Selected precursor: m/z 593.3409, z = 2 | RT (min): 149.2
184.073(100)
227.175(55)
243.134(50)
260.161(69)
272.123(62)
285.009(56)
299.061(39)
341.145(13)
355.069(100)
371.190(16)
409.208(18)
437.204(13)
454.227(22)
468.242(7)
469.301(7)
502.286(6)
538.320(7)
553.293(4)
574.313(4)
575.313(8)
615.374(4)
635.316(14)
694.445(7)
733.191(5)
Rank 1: GDVVSILLELQ, 99%
Chemical formula: C53H92N12O18; Theoretical neutral mass: 1184.6653 Da; Mass error: +1.7 ppm; Explained intensity: 32%; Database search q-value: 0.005; Observed mass: 1184.667 Da
Fragment assignments: 243.134 y2-NH3; 260.161 y2; 272.123 b3; 371.190 b4; 469.301 internal-ILLE; 502.286 y4; 553.293 b6-H2O; 615.374 y5

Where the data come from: The biological source of the sample is Salmo salar. Plasma diluted to 40 µg protein, in-solution trypsin digestion, ZipTip C18 cleanup; nanoLC on 50 cm Acclaim PepMap C18 coupled to Q Exactive, DDA top-10 HCD, label-free MS1 quantification with MaxQuant. Experimental condition: material: blood plasma. The protease used was trypsin. Source instrument: Q Exactive.